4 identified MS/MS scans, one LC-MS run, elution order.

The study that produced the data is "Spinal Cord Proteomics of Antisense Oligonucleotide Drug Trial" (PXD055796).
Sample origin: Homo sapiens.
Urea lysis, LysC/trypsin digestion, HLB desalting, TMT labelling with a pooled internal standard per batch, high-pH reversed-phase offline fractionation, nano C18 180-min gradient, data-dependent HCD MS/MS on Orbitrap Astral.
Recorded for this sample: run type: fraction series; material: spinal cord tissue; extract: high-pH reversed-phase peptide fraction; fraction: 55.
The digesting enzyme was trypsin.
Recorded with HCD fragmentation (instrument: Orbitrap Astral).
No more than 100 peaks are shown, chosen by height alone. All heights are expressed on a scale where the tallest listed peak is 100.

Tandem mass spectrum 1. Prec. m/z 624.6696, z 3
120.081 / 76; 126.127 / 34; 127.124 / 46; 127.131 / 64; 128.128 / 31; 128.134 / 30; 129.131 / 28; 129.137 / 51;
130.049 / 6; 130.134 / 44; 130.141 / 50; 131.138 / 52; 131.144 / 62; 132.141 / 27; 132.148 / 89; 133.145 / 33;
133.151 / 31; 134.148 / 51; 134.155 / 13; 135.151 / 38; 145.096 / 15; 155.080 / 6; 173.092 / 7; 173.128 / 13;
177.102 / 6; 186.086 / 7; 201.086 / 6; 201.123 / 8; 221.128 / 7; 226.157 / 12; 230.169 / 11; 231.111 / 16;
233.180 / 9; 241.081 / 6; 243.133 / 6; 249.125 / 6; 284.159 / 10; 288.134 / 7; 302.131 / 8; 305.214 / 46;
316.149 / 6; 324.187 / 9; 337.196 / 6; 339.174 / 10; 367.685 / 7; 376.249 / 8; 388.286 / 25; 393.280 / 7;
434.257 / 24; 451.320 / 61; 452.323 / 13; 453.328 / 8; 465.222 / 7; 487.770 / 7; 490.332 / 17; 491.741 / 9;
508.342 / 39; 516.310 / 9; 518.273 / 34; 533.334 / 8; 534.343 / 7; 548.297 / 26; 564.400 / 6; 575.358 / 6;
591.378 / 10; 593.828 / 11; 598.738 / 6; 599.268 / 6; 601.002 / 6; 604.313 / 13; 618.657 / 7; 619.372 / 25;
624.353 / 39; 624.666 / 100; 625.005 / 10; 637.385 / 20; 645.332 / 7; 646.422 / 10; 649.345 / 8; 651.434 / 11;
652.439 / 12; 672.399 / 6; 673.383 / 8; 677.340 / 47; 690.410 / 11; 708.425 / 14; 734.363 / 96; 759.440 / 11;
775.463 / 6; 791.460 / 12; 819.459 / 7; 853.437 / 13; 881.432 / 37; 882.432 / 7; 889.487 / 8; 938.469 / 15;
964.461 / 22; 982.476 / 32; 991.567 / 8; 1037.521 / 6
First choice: [TMTpro]-ENEGFTVT[Dehydrated]AEGK[TMTpro]
ID confidence: probable
Runners-up: none found
Chemical formula: C70[13C]14H132N16[15N]4O27; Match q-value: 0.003; Species: Homo sapiens; Precursor neutral mass: 1870.987 Da
Identified fragments: 451.320 y1, 508.342 y2, 637.385 y3, 708.425 y4, 791.460 y5, 991.567 y7, 434.257 b1, 548.297 b2, 677.340 b3, 734.363 b4, 881.432 b5, 982.476 b6, 490.332 y2-H2O, 619.372 y3-H2O, 690.410 y4-H2O, 487.770 y7-NH3++, 964.461 b6-H2O, 649.345 a3, 853.437 a5, 618.657 precursor-H2O+++, 155.080 int. T[Dehydrated]A, 173.092 int. AE-CO, 173.128 int. TV-CO, 201.086 int. AE, 201.123 int. TV, 221.128 int. FT-CO, 231.111 int. FT-H2O, 249.125 int. FT, 284.159 int. TVT[Dehydrated], 120.081 immonium F, 305.214 cleaved tag, 126.127 tag reporter, 127.124 tag reporter, 127.131 tag reporter, 128.128 tag reporter, 128.134 tag reporter, 129.131 tag reporter, 129.137 tag reporter, 130.134 tag reporter, 130.141 tag reporter, 131.138 tag reporter, 131.144 tag reporter, 132.141 tag reporter, 132.148 tag reporter, 133.145 tag reporter, 133.151 tag reporter, 134.148 tag reporter, 134.155 tag reporter, 135.151 tag reporter, 452.323 y1 M+1, 453.328 y1 M+2, 882.432 b5 M+1

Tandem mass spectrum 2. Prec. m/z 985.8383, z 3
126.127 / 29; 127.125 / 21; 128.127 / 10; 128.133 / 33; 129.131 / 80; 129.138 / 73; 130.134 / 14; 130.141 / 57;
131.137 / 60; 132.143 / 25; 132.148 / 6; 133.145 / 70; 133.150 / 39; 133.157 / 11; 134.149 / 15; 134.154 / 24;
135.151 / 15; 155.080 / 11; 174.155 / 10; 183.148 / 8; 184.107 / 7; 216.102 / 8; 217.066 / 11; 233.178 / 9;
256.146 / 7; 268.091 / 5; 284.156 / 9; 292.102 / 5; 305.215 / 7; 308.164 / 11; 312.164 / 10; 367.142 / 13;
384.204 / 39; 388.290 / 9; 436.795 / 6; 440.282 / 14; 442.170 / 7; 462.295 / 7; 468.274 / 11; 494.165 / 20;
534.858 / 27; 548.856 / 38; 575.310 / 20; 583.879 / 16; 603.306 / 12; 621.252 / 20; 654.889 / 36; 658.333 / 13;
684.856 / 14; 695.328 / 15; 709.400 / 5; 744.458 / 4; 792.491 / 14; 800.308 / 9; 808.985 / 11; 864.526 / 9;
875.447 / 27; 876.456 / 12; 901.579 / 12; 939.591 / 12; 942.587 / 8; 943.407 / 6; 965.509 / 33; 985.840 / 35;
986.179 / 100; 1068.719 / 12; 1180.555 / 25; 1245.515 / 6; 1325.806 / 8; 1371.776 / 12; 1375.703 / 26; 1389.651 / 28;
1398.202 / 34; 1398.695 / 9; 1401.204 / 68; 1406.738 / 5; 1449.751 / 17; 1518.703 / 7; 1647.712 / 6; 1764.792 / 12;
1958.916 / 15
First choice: [TMTpro]-YK[TMTpro]PVPDEEPNSTDVEETLER
ID confidence: probable
Runners-up: none found
Chemical formula: C116[13C]14H205N27[15N]4O46; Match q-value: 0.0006; Species: Homo sapiens; Precursor neutral mass: 2954.493 Da
Identified fragments: 875.447 y7, 1389.651 y12, 695.328 y12++, 1518.703 y13, 1647.712 y14, 1958.916 y17, 468.274 b1, 548.856 b4++, 654.889 b6++, 440.282 a1, 985.840 precursor+++, 305.215 cleaved tag, 126.127 tag reporter, 127.125 tag reporter, 128.127 tag reporter, 128.133 tag reporter, 129.131 tag reporter, 129.138 tag reporter, 130.134 tag reporter, 130.141 tag reporter, 131.137 tag reporter, 132.143 tag reporter, 132.148 tag reporter, 133.145 tag reporter, 133.150 tag reporter, 133.157 tag reporter, 134.149 tag reporter, 134.154 tag reporter, 135.151 tag reporter, 876.456 y7 M+1, 986.179 precursor+++ M+1

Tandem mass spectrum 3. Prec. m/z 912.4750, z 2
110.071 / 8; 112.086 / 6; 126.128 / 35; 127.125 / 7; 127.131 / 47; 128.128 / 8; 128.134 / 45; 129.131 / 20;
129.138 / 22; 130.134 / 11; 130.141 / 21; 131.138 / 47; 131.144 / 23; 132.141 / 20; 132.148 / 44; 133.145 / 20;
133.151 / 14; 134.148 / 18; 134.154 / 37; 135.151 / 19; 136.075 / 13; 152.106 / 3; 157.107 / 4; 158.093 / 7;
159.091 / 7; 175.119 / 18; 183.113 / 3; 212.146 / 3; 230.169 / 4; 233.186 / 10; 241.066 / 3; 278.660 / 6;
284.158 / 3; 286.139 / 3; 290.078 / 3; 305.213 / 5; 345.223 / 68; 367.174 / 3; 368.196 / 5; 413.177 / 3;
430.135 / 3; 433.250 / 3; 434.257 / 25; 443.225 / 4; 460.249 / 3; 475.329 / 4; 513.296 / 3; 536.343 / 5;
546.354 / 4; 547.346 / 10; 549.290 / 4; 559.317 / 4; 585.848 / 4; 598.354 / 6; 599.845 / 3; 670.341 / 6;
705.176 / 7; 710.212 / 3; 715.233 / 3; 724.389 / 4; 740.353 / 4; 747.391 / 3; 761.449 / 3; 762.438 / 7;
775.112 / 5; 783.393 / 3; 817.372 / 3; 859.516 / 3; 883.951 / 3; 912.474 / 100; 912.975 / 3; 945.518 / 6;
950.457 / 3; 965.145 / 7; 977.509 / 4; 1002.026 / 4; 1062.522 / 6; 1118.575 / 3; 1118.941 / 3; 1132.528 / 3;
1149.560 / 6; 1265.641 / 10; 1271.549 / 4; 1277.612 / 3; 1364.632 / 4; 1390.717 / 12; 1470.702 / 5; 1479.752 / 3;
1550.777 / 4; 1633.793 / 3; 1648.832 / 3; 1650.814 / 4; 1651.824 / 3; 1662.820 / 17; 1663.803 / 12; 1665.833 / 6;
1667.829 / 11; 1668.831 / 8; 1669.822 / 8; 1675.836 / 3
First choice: [TMTpro]-Q[Deamidated]IQSLTC[Carbamidomethyl]EVDGLR
ID confidence: confident
Runners-up: none found
Chemical formula: C70[13C]7H131N19[15N]2O27S; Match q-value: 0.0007; Species: Homo sapiens; Precursor neutral mass: 1822.935 Da
Identified fragments: 175.119 y1, 345.223 y3, 460.249 y4, 559.317 y5, 1062.522 y9, 1149.560 y10, 1277.612 y11, 1390.717 y12, 434.257 b1, 547.346 b2, 762.438 b4, 1265.641 b8, 1479.752 b10, 157.107 y1-H2O, 158.093 y1-NH3, 443.225 y4-NH3, 670.341 y6-H2O, 1132.528 y10-NH3, 1118.575 b7-H2O, 912.474 precursor++, 286.139 int. DGL, 112.086 immonium R-NH3, 305.213 cleaved tag, 126.128 tag reporter, 127.125 tag reporter, 127.131 tag reporter, 128.128 tag reporter, 128.134 tag reporter, 129.131 tag reporter, 129.138 tag reporter, 130.134 tag reporter, 130.141 tag reporter, 131.138 tag reporter, 131.144 tag reporter, 132.141 tag reporter, 132.148 tag reporter, 133.145 tag reporter, 133.151 tag reporter, 134.148 tag reporter, 134.154 tag reporter, 135.151 tag reporter, 912.975 precursor++ M+1

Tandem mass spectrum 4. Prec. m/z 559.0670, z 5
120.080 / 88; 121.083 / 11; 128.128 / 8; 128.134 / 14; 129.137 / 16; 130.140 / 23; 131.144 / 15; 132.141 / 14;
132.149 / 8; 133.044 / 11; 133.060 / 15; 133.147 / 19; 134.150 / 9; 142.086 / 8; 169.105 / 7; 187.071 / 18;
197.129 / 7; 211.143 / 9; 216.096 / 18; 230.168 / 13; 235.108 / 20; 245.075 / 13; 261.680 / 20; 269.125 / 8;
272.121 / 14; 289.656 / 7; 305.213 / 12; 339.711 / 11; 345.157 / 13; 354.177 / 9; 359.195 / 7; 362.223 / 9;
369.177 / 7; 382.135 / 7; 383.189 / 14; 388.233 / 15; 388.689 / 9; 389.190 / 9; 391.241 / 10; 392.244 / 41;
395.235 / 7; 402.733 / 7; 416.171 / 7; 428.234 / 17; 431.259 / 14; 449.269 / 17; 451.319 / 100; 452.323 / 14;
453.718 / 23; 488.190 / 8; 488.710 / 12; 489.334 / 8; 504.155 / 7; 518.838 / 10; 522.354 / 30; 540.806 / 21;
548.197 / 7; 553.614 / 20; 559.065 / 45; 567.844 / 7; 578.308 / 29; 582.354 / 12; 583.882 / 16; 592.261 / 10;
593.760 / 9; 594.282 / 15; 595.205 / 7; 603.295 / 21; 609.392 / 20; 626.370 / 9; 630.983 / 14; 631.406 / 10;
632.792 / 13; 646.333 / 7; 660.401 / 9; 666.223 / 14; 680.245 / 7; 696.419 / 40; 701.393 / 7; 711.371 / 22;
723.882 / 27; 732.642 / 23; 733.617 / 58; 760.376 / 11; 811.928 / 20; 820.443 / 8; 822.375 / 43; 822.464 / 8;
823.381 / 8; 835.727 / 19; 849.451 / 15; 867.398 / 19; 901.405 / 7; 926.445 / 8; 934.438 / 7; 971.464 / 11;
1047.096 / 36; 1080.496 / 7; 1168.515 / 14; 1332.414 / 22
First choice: [TMTpro]-SGEEDFESLASQFSDC[Carbamidomethyl]SSAK[TMTpro] with an M+2 precursor
ID confidence: confident
Runners-up: none found
Chemical formula: C105[13C]14H183N25[15N]4O45S; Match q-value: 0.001; Species: Homo sapiens; Precursor neutral mass: 2790.299 Da (M+2 peak)
Identified fragments: 451.319 y1, 522.354 y2, 261.680 y2++, 609.392 y3, 696.419 y4, 971.464 y6, 603.295 y8++, 392.244 b1, 449.269 b2, 578.308 b3, 822.375 b5, 339.711 y4-H2O++, 594.282 y8-H2O++, 431.259 b2-H2O, 120.080 immonium F, 133.044 immonium C(cam), 305.213 cleaved tag, 128.128 tag reporter, 128.134 tag reporter, 129.137 tag reporter, 130.140 tag reporter, 131.144 tag reporter, 132.141 tag reporter, 132.149 tag reporter, 133.147 tag reporter, 134.150 tag reporter, 121.083 immonium F M+1, 452.323 y1 M+1, 823.381 b5 M+1